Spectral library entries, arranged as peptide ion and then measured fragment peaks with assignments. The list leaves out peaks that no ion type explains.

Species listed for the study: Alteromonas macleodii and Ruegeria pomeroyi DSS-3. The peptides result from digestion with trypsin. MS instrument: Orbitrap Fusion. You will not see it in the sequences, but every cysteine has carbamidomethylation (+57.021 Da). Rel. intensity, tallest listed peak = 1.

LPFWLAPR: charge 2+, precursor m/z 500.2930
BEGIN PEAKS
moz=157.134; y=0.03; id=internal-LA-CO
moz=158.091; y=0.08; id=y1-NH3
moz=159.092; y=0.12; id=immonium W
moz=175.119; y=0.30; id=y1
moz=183.149; y=0.27; id=a2
moz=185.129; y=0.03; id=internal-LA
moz=211.144; y=0.26; id=b2
moz=217.133; y=0.57; id=internal-PF-CO
moz=245.128; y=0.37; id=internal-PF
moz=255.145; y=0.20; id=y2-NH3
moz=272.172; y=0.15; id=y2
moz=306.161; y=0.10; id=internal-FW-CO
moz=313.177; y=0.09; id=y5-NH3²⁺
moz=326.182; y=0.05; id=y3-NH3
moz=334.155; y=0.11; id=internal-FW
moz=343.208; y=0.32; id=y3
moz=431.207; y=0.13; id=internal-PFW
moz=443.749; y=0.29; id=y7²⁺
moz=456.292; y=0.65; id=y4
moz=642.371; y=1.00; id=y5
moz=789.438; y=0.90; id=y6
moz=886.492; y=0.27; id=y7
END PEAKS
Probability: 99%

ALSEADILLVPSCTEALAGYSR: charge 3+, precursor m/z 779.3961
BEGIN PEAKS
moz=157.097; y=0.14; id=internal-PS-CO
moz=157.133; y=0.26; id=a2
moz=159.077; y=0.06; id=internal-AD-CO
moz=175.119; y=0.30; id=y1
moz=185.091; y=0.16; id=internal-PS
moz=185.128; y=0.20; id=b2
moz=185.164; y=0.21; id=internal-LV-CO
moz=187.071; y=0.20; id=internal-AD
moz=199.072; y=0.06; id=internal-SE-H2O
moz=199.181; y=0.09; id=internal-IL-CO
moz=201.087; y=0.06; id=internal-EA
moz=201.123; y=0.18; id=internal-LS
moz=213.160; y=0.11; id=internal-LV
moz=217.081; y=0.12; id=internal-SE
moz=227.175; y=0.17; id=internal-IL
moz=229.118; y=0.14; id=internal-DI
moz=245.126; y=0.09; id=y2-NH3
moz=254.151; y=0.06; id=b3-H2O
moz=262.150; y=0.11; id=y2
moz=288.119; y=0.08; id=internal-SEA
moz=300.155; y=0.44; id=internal-ADI
moz=316.115; y=0.07; id=internal-EAD
moz=327.112; y=0.16; id=internal-PSC-H2O
moz=342.201; y=0.14; id=internal-DIL
moz=345.122; y=0.13; id=internal-PSC
moz=383.194; y=0.08; id=b4-H2O
moz=401.204; y=0.08; id=b4
moz=403.146; y=0.17; id=internal-SEAD
moz=413.241; y=0.10; id=internal-ADIL
moz=425.212; y=0.11; id=y3
moz=429.201; y=0.06; id=internal-EADI
moz=446.171; y=0.07; id=internal-PSCT
moz=482.235; y=0.63; id=y4
moz=553.272; y=0.69; id=y5
moz=569.256; y=0.11; id=b6-H2O
moz=575.209; y=0.13; id=internal-PSCTE
moz=587.266; y=0.16; id=b6
moz=647.294; y=0.09; id=y12-H2O²⁺
moz=656.302; y=0.56; id=y12²⁺
moz=666.356; y=0.40; id=y6
moz=682.335; y=0.16; id=b7-H2O
moz=700.351; y=0.29; id=b7
moz=705.839; y=0.16; id=y13²⁺
moz=737.390; y=0.46; id=y7
moz=795.418; y=0.16; id=b8-H2O
moz=813.435; y=0.34; id=b8
moz=866.435; y=0.36; id=y8
moz=926.520; y=0.11; id=b9
moz=967.482; y=0.35; id=y9
moz=1025.587; y=0.07; id=b10
moz=1127.512; y=0.23; id=y10
moz=1214.545; y=0.32; id=y11
moz=1293.590; y=0.14; id=y12-H2O
moz=1311.600; y=1.00; id=y12
END PEAKS
Probability: 98%

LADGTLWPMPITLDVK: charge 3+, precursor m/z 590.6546
BEGIN PEAKS
moz=157.133; y=0.15; id=a2
moz=159.092; y=0.70; id=immonium W
moz=183.149; y=0.24; id=internal-PI-CO
moz=185.128; y=0.12; id=b2
moz=187.071; y=0.01; id=internal-AD
moz=187.144; y=0.05; id=internal-TL-CO
moz=197.128; y=0.04; id=internal-TL-H2O
moz=201.105; y=0.27; id=internal-PM-CO
moz=211.144; y=0.16; id=internal-PI
moz=215.138; y=0.07; id=internal-TL
moz=228.170; y=0.03; id=y2-H2O
moz=229.100; y=0.14; id=internal-PM
moz=246.181; y=0.30; id=y2
moz=256.093; y=0.12; id=internal-DGT-H2O
moz=272.178; y=0.01; id=internal-LW-CO
moz=274.103; y=0.12; id=internal-DGT
moz=294.180; y=0.10; id=internal-PIT-H2O
moz=300.168; y=0.07; id=internal-LW
moz=312.157; y=0.02; id=internal-TLD-H2O
moz=312.191; y=0.19; id=internal-PIT
moz=330.166; y=0.15; id=internal-TLD
moz=345.140; y=0.03; id=internal-ADGT
moz=361.208; y=0.13; id=y3
moz=387.188; y=0.06; id=internal-DGTL
moz=393.242; y=0.16; id=y7²⁺
moz=415.182; y=0.02; id=internal-WPM
moz=425.276; y=0.04; id=internal-PITL
moz=439.238; y=0.03; id=internal-PMPI
moz=440.214; y=0.16; id=b5-H2O
moz=443.248; y=0.03; id=internal-ITLD
moz=458.226; y=0.09; id=b5
moz=474.293; y=0.08; id=y4
moz=507.291; y=0.03; id=y9²⁺
moz=540.302; y=0.43; id=internal-PITLD
moz=553.297; y=0.12; id=b6-H2O
moz=571.310; y=0.11; id=b6
moz=575.340; y=0.26; id=y5
moz=639.372; y=0.08; id=internal-PITLDV
moz=688.425; y=0.09; id=y6
moz=729.391; y=0.05; id=a7
moz=739.379; y=0.10; id=b7-H2O
moz=757.388; y=0.16; id=b7
moz=767.467; y=0.04; id=y7-H2O
moz=785.475; y=1.00; id=y7
moz=854.445; y=0.04; id=b8
moz=916.518; y=0.07; id=y8
moz=1013.568; y=0.24; id=y9
END PEAKS
Probability: 99%